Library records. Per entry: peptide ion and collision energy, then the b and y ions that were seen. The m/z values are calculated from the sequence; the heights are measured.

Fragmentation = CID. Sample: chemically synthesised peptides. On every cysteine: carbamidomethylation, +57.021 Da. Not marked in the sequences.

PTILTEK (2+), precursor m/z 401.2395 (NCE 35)
147.113 7 y(1)
199.108 30 b(2)
276.155 2 y(2)
312.192 9 b(3)
352.713 9 y(6)++
377.203 15 y(3)
425.276 4 b(4)
490.287 33 y(4)
526.324 2 b(5)
603.371 100 y(5)
655.366 5 b(6)
704.419 59 y(6)

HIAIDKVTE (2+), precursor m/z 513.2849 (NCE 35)
249.108 15 y(2)
251.150 44 b(2)
322.187 4 b(3)
348.177 1 y(3)
389.235 7 b(7)++
435.271 7 b(4)
439.758 22 b(8)++
444.755 2 y(8)++
476.271 4 y(4)
550.298 7 b(5)
591.298 6 y(5)
678.393 8 b(6)
704.383 11 y(6)
775.420 100 y(7)
777.462 16 b(7)
878.509 2 b(8)
888.504 14 y(8)

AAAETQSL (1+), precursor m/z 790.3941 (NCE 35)
343.161 12 b(4)
347.193 14 y(3)
444.209 22 b(5)
448.240 25 y(4)
572.267 100 b(6)
577.283 12 y(5)
648.320 26 y(6)
659.299 89 b(7)
719.357 2 y(7)

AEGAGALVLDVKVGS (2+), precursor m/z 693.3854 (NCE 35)
258.108 4 b(3)
262.140 6 y(3)
329.146 4 b(4)
386.167 2 b(5)
390.235 44 y(4)
457.204 12 b(6)
489.303 36 y(5)
562.819 12 b(12)++
564.835 2 y(12)++
570.288 30 b(7)
593.346 11 y(13)++
604.330 67 y(6)
612.353 58 b(13)++
640.864 29 b(14)++
657.867 2 y(14)++
669.357 54 b(8)
717.414 100 y(7)
782.441 39 b(9)
816.483 80 y(8)
897.468 30 b(10)
929.567 46 y(9)
996.536 57 b(11)
1000.604 7 y(10)
1057.625 21 y(11)
1124.631 32 b(12)
1128.662 2 y(12)
1185.684 7 y(13)
1223.699 9 b(13)

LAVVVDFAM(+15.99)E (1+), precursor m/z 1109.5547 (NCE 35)
366.133 7 y(3)
383.265 4 b(4)
482.334 7 b(5)
513.201 13 y(4)
597.361 12 b(6)
628.228 38 y(5)
727.297 40 y(6)
744.429 50 b(7)
815.466 75 b(8)
826.365 35 y(7)
925.434 22 y(8)
962.502 100 b(9)
996.471 3 y(9)